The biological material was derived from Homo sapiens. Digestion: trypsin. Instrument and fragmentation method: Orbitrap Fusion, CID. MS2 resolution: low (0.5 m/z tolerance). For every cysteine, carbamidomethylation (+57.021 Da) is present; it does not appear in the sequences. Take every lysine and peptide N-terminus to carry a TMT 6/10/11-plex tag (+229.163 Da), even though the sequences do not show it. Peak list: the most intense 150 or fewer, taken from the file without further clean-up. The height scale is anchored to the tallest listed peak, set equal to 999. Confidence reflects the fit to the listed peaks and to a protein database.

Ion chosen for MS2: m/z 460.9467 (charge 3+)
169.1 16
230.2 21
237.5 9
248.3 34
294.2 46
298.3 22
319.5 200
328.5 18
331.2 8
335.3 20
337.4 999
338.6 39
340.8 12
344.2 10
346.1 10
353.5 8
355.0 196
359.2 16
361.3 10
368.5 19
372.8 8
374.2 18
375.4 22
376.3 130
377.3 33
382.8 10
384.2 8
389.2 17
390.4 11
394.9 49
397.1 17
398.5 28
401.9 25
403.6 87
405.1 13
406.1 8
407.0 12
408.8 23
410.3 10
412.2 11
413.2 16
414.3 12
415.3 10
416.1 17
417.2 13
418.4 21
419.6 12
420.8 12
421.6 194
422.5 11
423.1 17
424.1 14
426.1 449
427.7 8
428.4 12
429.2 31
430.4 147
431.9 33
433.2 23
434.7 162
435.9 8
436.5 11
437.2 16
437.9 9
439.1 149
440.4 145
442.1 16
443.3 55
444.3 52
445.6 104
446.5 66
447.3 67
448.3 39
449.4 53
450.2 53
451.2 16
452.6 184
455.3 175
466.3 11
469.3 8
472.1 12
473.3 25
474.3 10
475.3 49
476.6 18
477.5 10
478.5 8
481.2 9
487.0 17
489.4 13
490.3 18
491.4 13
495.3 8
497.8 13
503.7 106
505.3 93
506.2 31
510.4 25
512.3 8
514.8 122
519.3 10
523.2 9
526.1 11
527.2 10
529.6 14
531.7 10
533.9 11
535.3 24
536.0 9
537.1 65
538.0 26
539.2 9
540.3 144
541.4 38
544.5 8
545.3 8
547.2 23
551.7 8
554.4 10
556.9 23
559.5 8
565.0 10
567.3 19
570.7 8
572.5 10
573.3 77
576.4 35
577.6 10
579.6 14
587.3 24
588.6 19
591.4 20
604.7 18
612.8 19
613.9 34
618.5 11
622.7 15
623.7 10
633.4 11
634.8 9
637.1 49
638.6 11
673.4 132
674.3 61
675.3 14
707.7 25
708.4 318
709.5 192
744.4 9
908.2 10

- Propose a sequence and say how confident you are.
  {"APAAPAPAEK": "99%"}

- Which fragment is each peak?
  y1 at 376.3, y2 at 505.3, y3 at 576.4, y4 at 673.4, y4 2+ at 337.4, y6 2+ at 421.6, b4 at 540.3, b5 2+ at 319.5, b6 at 708.4, b6 2+ at 355.0, b7 2+ at 403.6, b8 2+ at 439.1, b9 2+ at 503.7, y1 iso1 at 377.3, y2 iso1 at 506.2, b4 iso1 at 541.4, y3 iso1 at 577.6, y4 iso1 at 674.3, b6 iso1 at 709.5

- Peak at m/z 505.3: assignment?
  The ion y2 gives the peak at m/z 505.3; it corresponds to the last 2 residues (EK), charge 1+.

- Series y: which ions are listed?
  y1, y2, y3, y4 and y6.

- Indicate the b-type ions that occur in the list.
  b4, b5, b6, b7, b8 and b9.

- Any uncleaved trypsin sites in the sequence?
  No site was missed.